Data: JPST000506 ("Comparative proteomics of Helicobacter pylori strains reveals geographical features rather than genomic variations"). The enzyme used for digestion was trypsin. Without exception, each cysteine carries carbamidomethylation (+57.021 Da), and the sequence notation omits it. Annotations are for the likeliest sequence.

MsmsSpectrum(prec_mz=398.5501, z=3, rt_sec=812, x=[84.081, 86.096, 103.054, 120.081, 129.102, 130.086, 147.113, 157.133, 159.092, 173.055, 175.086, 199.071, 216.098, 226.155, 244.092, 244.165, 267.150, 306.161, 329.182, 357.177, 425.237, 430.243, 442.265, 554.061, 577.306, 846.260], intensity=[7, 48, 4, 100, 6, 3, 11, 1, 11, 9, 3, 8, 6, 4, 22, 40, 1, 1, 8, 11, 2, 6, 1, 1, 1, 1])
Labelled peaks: y1 +K 147.113 | y2 +P 244.165 | y3 +W 430.243 | y4 +F 577.306 | b2 +N(deam)G 173.055 | b3 +A 244.092 | b4 +I 357.177 | y1-H2O 129.102 | y1-NH3 130.086 | y2-H2O 226.155 | a3 216.098 | a4 329.182 | K-NH3 immonium 84.081 | L/I immonium 86.096 | F immonium 120.081 | W immonium 159.092
Ranking:
1) N(deam)GAILFFWPK, probability 98%
Monoisotopic mass: 1192.6281 Da; Precursor error: +0.3 ppm; Bond coverage: 7 of 9; From protein: Alkyl hydroperoxide reductase C (ahpC, P21762); Measured neutral mass: 1192.628 Da; Order not fixed by the main ion series: N1-G2, L5-F6